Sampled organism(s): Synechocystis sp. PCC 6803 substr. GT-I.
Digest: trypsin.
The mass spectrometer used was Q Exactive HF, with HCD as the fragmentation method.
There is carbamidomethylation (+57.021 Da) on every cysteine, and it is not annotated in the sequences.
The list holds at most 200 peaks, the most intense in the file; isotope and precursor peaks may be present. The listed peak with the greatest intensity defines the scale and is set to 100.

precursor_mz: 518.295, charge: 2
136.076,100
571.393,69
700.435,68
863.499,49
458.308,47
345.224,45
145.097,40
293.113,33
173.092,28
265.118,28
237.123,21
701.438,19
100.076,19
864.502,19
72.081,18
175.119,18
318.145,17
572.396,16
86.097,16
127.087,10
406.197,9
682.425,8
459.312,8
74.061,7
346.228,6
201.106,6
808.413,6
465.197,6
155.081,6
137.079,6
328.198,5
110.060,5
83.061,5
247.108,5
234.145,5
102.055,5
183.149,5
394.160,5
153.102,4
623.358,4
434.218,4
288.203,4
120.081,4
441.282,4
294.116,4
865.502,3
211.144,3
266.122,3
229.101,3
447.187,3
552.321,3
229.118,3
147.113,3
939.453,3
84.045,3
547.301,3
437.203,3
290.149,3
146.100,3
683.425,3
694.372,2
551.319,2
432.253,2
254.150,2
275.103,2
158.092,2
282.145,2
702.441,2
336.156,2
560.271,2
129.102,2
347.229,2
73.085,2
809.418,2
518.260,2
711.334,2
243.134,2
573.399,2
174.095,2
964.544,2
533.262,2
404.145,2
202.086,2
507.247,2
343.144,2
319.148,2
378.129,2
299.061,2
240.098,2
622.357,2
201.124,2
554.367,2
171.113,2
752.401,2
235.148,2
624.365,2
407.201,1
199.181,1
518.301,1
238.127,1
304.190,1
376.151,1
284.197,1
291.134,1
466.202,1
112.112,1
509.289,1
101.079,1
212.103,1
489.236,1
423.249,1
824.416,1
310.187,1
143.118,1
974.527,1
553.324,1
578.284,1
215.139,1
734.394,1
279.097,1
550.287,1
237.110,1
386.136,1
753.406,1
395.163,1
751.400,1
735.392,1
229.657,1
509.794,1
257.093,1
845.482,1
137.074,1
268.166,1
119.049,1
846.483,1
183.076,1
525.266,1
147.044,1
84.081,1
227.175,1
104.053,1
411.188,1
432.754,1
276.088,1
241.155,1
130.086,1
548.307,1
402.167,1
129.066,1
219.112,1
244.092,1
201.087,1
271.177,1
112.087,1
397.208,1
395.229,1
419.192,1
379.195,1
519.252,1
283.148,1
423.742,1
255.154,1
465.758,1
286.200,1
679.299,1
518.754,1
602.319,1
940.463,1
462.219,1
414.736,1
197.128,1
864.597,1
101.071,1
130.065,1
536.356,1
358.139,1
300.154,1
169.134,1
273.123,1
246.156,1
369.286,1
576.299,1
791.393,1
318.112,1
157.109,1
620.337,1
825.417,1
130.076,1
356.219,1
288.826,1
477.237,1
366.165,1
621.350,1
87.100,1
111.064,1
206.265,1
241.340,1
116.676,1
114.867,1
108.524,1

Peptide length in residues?
The peptide is 9 residues long.

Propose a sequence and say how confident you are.
ATYELLGLR
Match probability: 0.99
Other candidates: none in contention

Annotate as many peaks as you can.
136.08 -> imm(Y) | 571.39 -> y5 | 700.44 -> y6 | 863.50 -> y7 | 458.31 -> y4 | 345.22 -> y3 | 145.10 -> a2 | 293.11 -> internal YE | 173.09 -> b2 | 265.12 -> internal TY | 237.12 -> internal TY-CO | 701.44 -> y6 isotope | 864.50 -> y7 isotope | 175.12 -> y1 | 318.15 -> b3-H2O | 572.40 -> y5 isotope | 86.10 -> imm(L/I) | 406.20 -> internal YEL | 682.43 -> y6-H2O | 459.31 -> y4 isotope | 74.06 -> imm(T) | 346.23 -> y3 isotope | 465.20 -> b4 | 155.08 -> b2-H2O | 137.08 -> imm(Y) isotope | 328.20 -> y3-NH3 | 247.11 -> internal TY-H2O | 102.06 -> imm(E) | 394.16 -> internal TYE | 288.20 -> y2 | 441.28 -> y4-NH3 | 294.12 -> internal YE isotope | 865.50 -> y7 2nd isotope | 266.12 -> internal TY isotope | 447.19 -> b4-H2O | 84.05 -> imm(E-H2O) | 437.20 -> a4 | 146.10 -> a2 isotope | 683.43 -> y6-H2O isotope | 432.25 -> y7++ | 275.10 -> internal YE-H2O | 158.09 -> y1-NH3 | 702.44 -> y6 2nd isotope | 336.16 -> b3 | 560.27 -> b5-H2O | 347.23 -> y3 2nd isotope | 243.13 -> internal EL | 573.40 -> y5 2nd isotope | 174.10 -> b2 isotope | 964.54 -> y8 | 507.25 -> internal TYEL | 319.15 -> b3-H2O isotope | 554.37 -> y5-NH3 | 171.11 -> internal LG | 407.20 -> internal YEL isotope | 199.18 -> internal LL-CO | 238.13 -> internal TY-CO isotope | 376.15 -> internal TYE-H2O | 284.20 -> internal LLG | 466.20 -> b4 isotope | 509.29 -> precursor-H2O++ | 423.25 -> y7-H2O++ | 143.12 -> internal LG-CO | 578.28 -> b5 | 215.14 -> internal EL-CO | 550.29 -> a5 | 395.16 -> internal TYE isotope | 229.66 -> y4++ | 509.79 -> precursor-H2O++ isotope | 845.48 -> y7-H2O | 846.48 -> y7-H2O isotope | 227.18 -> internal LL | 432.75 -> y7++ isotope | 271.18 -> y2-NH3 | 112.09 -> imm(R-NH3) | 423.74 -> y7-NH3++ | 286.20 -> y5++ | 157.11 -> y1-H2O | 356.22 -> internal ELL | 87.10 -> imm(L/I) isotope

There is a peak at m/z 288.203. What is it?
m/z 288.203 corresponds to y2, i.e. the last 2 residues (LR), charge 1+.